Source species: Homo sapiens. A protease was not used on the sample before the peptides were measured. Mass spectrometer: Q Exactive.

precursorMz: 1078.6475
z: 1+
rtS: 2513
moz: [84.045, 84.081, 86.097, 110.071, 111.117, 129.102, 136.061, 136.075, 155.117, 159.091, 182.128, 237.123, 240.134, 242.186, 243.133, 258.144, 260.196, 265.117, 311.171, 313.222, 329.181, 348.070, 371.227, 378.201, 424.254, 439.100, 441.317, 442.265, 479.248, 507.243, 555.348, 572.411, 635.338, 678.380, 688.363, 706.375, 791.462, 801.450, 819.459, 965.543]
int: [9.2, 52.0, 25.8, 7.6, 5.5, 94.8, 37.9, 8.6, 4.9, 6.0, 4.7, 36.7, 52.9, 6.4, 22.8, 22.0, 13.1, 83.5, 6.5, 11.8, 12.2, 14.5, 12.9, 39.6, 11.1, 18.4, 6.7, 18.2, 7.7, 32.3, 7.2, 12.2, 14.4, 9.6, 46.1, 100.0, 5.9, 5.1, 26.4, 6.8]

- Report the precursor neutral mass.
  1077.640 Da, the result of (m/z minus 1.00728) times 1.

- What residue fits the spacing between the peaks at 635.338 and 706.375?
  Spacing 71.037 -> alanine (A), residue mass 71.037.

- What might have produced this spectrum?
  #1 TYLEKAIKI (confidence 99%)

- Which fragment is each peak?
  y2 260.196; y5 572.411; b2 265.117; b3 378.201; b4 507.243; b5 635.338; b6 706.375; b7 819.459; y2-H2O 242.186; b6-H2O 688.363; b7-H2O 801.450; a2 237.123; a4 479.248; a6 678.380; a7 791.462; int. EK-H2O 240.134; int. LE 243.133; int. EK 258.144; int. EKA-H2O 311.171; int. KAI 313.222; int. EKA 329.181; int. LEK 371.227; int. KAIK 441.317; int. LEKA 442.265; imm(E-H2O) 84.045; imm(K-NH3) 84.081; imm(L/I) 86.097; imm(Y) 136.075

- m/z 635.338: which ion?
  m/z 635.338, ion b5, the first 5 residues (TYLEK), charge 1+.

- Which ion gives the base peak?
  At m/z 706.375: b6, corresponding to the first 6 residues (TYLEKA), charge 1+.